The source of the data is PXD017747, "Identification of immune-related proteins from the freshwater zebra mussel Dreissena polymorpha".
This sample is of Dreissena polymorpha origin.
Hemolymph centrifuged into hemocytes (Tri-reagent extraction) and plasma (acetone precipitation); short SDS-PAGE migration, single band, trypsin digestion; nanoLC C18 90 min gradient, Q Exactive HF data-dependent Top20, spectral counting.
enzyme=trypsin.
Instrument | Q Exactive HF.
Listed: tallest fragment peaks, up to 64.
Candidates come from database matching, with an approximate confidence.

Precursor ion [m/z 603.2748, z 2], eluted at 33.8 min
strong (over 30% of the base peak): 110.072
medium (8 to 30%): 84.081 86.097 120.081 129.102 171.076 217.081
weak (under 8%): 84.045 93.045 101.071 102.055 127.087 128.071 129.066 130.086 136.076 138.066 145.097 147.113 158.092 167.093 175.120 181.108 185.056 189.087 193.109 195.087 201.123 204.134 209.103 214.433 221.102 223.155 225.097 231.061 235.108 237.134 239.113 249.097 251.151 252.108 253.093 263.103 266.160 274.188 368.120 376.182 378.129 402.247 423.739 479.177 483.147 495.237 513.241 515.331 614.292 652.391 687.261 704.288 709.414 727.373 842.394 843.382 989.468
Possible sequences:
1. TDFDLTHNDK	99%
Modifications: none | Molecular formula: C51H76N14O20 | Cleavages seen: 7 of 9 | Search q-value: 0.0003 | Source protein: VWFD domain-containing protein (DPMN_105036, A0A9D4H8U5) | Protein positions: 4-13 | Protein's organism: Dreissena polymorpha | Measured neutral mass: 1204.535 Da | Residues whose order the peaks leave open: T1-D2, N8-D9
Peak annotations: {"y1": 147.113, "y3": 376.182, "y4": 513.241, "y5": 614.292, "y6": 727.373, "y7": 842.394, "y8": 989.468, "y8(2+)": 495.237, "b2": 217.081, "b4": 479.177, "y1-H2O": 129.102, "y1-NH3": 130.086, "a2": 189.087, "internal TH-H2O": 221.102, "internal DF-CO": 235.108, "internal TH": 239.113, "internal HN": 252.108, "internal DF": 263.103, "internal DFD": 378.129, "imm. K-NH3": 84.081, "imm. L/I": 86.097, "imm. H": 110.072, "imm. F": 120.081}